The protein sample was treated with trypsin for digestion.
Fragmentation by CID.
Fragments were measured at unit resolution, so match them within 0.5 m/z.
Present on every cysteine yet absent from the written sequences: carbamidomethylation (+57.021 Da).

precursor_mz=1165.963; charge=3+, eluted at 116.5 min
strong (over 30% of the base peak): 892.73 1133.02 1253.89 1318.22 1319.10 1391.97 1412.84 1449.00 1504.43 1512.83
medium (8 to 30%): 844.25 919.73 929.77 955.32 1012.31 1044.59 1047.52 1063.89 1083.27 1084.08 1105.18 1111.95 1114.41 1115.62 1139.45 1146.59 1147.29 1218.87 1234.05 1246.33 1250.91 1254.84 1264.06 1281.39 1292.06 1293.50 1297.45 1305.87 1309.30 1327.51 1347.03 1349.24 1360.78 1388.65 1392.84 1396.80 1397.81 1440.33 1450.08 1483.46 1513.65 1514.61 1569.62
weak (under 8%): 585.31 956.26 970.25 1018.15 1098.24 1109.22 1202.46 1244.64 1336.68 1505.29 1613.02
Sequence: VAGMLQNFEGNAVAAIAGGLVDAEALVALKDLLNK (confidence 90%)
Modifications: none; Formula: C155H259N41O48S; Calculated mass: 3494.8807 Da; Intensity explained: 46%; Bond coverage: 12 of 34; Residues whose order the peaks leave open: V1-A2, G3-Q6, N11-V13, I16-V21, A23-V27, L29-K35
Fragment matches: 585.31 is y5-NH3+, 1012.31 is y20++, 1047.52 is b10+, 1083.27 is y22++, 1109.22 is y33+++, 1133.02 is y23++ or y34+++, 1244.64 is y26-H2O++, 1253.89 is y26++, 1292.06 is b27++, 1318.22 is y27++, 1327.51 is b28++, 1391.97 is y28++, 1397.81 is y13+, 1449.00 is y29++, 1512.83 is y14+, 1513.65 is y14+ M+1, 1569.62 is y31++ or b16-NH3+